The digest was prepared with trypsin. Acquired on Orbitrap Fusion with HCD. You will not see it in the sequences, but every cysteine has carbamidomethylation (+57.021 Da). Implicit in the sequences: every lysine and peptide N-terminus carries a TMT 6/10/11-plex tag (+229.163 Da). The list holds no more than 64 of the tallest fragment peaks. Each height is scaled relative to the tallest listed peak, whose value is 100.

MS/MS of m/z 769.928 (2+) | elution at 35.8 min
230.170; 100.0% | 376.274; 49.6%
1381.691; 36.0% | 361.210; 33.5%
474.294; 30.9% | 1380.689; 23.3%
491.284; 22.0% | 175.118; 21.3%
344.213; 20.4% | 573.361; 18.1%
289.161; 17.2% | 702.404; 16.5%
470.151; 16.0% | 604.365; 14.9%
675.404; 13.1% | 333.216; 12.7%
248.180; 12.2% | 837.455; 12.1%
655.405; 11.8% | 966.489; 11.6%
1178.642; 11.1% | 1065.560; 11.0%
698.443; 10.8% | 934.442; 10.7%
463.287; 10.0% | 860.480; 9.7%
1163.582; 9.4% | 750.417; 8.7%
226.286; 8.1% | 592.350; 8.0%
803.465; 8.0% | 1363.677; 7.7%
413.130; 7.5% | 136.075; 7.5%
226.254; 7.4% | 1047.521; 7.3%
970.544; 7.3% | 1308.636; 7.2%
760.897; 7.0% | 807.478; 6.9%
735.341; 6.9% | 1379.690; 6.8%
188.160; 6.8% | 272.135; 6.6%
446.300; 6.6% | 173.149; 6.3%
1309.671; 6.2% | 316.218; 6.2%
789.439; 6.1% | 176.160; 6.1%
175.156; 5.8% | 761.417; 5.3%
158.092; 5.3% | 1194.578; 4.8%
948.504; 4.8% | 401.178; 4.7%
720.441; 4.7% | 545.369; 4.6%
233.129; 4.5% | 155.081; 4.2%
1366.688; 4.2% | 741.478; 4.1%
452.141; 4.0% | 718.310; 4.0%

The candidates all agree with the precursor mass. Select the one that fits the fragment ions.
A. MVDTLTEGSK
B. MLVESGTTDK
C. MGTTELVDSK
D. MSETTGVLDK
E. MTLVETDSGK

B fits best. Ion matches (b and y): 6 for A, 13 for B, 4 for C, 4 for D and 5 for E.

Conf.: 0.99
Explained peaks:
376.274  y1
592.350  y3
750.417  y5
837.455  y6
966.489  y7
1065.560  y8
1178.642  y9
361.210  b1
474.294  b2
573.361  b3
702.404  b4
789.439  b5
1163.582  b9
333.216  a1
446.300  a2
545.369  a3
761.417  prec-NH3(2+)
230.170  tag ion